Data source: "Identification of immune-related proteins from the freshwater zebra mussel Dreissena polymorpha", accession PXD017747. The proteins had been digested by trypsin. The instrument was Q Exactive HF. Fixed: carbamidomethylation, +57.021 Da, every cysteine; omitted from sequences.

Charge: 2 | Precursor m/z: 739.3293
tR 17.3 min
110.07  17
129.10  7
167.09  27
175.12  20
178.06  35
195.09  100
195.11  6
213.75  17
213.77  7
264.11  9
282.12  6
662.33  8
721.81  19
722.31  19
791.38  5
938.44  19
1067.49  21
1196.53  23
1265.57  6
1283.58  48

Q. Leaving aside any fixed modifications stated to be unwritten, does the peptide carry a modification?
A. No modification to report.

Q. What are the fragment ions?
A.
y1: 175.12
y6: 662.33
y7: 791.38
y8: 938.44
y9: 1067.49
y10: 1196.53
y11: 1283.58
b2: 195.09
b3: 282.12
y11-H2O: 1265.57
b3-H2O: 264.11
a2: 167.09
immonium H: 110.07

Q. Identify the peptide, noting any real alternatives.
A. {"GHSEEFECAAGKR": "99%"}

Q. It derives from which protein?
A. Uncharacterized protein (DPMN_031324, A0A9D4RH80), residues 956 to 968.

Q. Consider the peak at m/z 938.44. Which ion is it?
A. The m/z 938.44 peak is y8, meaning the last 8 residues (FECAAGKR), charge 1+.

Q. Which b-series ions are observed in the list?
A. b2 and b3.